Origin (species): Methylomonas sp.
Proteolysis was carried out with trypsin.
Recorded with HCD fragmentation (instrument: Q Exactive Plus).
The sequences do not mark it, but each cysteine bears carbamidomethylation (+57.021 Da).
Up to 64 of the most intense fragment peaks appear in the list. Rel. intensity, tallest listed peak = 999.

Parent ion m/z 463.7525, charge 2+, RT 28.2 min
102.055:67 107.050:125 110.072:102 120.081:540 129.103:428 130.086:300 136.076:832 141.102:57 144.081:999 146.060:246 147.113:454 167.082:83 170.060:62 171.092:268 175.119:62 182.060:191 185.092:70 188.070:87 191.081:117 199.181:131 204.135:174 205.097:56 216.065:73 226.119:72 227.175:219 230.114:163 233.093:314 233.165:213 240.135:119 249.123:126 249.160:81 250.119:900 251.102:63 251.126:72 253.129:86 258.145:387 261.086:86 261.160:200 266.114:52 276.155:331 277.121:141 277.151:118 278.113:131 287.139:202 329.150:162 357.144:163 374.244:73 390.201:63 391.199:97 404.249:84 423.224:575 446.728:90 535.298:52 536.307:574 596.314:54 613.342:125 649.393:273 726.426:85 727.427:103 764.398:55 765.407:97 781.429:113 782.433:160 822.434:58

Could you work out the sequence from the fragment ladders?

The precursor's neutral mass is 925.490 Da, given m/z 463.7525 and charge 2+.

y series from the C-terminal end, starting value H2O + H+ (19.018):
y1 147.113: +128.095 = K
y2 276.155: +129.042 = E
y3 423.224: +147.069 = F
y4 536.307: +113.083 = L/I
y5 649.393: +113.086 = L/I
Delta mass, final y ion to intact peptide (MH+): 277.10 = possibly N + Y

From the N-terminus, the b series, with one proton (1.007) as its origin:
b2 278.113: +277.106 = possibly N + Y
b3 391.199: +113.086 = L/I

Putting the steps together: {277.106}LLFEK. This is not a full sequence. Any L could be I.

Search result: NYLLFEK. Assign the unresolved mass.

277.106: NY, 277.106 by calculation
The peptide's calculated mass is 925.491 Da.

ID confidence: confident
Fragment assignments: immonium E = 102.055; immonium F = 120.081; y1-H2O = 129.103; y1-NH3 = 130.086; immonium Y = 136.076; y1 = 147.113; LL-CO internal = 199.181; LL internal = 227.175; LF-CO internal = 233.165; FE-CO internal = 249.123; a2 = 250.119; y2-H2O = 258.145; b2-NH3 = 261.086; LF internal = 261.160; y2 = 276.155; FE internal = 277.121; b2 = 278.113; LLF internal = 374.244; LFE internal = 390.201; b3 = 391.199; y3 = 423.224; y4 = 536.307; y5 = 649.393